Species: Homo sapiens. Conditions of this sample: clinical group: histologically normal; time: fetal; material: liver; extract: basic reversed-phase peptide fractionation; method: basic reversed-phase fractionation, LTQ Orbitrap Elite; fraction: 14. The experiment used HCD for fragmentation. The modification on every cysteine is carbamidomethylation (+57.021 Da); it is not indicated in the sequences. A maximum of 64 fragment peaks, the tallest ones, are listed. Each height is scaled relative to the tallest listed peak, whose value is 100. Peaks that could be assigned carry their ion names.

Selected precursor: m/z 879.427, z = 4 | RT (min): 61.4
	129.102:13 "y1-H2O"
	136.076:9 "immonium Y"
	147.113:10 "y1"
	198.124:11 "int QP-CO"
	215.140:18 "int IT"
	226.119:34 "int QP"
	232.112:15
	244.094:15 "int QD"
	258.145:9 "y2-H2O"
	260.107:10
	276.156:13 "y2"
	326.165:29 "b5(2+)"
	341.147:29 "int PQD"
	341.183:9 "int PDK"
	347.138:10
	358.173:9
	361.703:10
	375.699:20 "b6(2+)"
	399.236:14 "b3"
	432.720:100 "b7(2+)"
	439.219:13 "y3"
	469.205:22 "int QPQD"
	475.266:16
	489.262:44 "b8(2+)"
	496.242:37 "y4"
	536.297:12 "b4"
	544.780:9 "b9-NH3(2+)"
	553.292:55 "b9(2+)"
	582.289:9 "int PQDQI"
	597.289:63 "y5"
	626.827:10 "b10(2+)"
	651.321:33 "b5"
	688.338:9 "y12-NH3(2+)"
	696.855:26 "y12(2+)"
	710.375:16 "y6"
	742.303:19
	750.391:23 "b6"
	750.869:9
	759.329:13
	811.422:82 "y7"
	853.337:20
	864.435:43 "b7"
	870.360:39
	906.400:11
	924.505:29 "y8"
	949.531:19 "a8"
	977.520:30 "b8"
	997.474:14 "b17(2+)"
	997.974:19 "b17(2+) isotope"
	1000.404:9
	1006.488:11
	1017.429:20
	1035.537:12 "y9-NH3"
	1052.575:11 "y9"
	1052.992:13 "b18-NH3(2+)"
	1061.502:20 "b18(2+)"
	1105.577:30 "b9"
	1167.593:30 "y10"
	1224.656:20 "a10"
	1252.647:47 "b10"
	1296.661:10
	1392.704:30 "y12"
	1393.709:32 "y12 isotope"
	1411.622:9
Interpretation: RLEHDVNIQFPDKDDGNQPQDQITITGYEK via the M+1 peak [0.90]
Theoretical neutral mass: 3512.6808 Da; Explained intensity: 83%; Bond coverage: 20 of 29; Neutral mass: 3513.679 Da (M+1 peak); Stretches of unproven order: R1-E3, P11-N17, P19-Q20